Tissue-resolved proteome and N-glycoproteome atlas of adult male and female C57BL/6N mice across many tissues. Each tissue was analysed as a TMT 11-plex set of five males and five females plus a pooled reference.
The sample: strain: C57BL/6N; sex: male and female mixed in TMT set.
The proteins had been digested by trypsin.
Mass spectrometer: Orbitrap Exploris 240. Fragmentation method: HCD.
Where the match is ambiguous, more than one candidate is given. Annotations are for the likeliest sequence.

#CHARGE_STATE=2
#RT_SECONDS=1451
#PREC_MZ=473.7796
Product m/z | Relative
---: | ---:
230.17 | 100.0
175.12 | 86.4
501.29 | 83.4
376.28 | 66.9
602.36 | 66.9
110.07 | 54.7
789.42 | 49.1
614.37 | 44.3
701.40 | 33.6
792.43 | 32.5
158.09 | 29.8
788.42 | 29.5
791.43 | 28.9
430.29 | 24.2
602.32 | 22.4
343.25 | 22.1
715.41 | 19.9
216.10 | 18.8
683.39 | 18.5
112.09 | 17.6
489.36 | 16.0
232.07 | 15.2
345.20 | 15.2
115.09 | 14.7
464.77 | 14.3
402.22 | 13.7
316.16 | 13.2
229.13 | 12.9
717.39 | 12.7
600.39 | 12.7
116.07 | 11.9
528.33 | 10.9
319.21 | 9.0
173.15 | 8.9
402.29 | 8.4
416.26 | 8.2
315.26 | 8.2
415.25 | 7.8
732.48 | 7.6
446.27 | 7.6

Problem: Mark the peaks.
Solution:
175.12  y1
446.27  y4
602.36  y6
345.20  b1
402.22  b2
501.29  b3
614.37  b4
701.40  b5
158.09  y1-NH3
229.13  y2-NH3
316.16  y3-NH3
683.39  b5-H2O
464.77  precursor-H2O^2+
112.09  immonium R-NH3
230.17  whole tag

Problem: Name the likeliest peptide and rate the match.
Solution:
#1 [TMT6plex]-DGVISAR | confident, 99%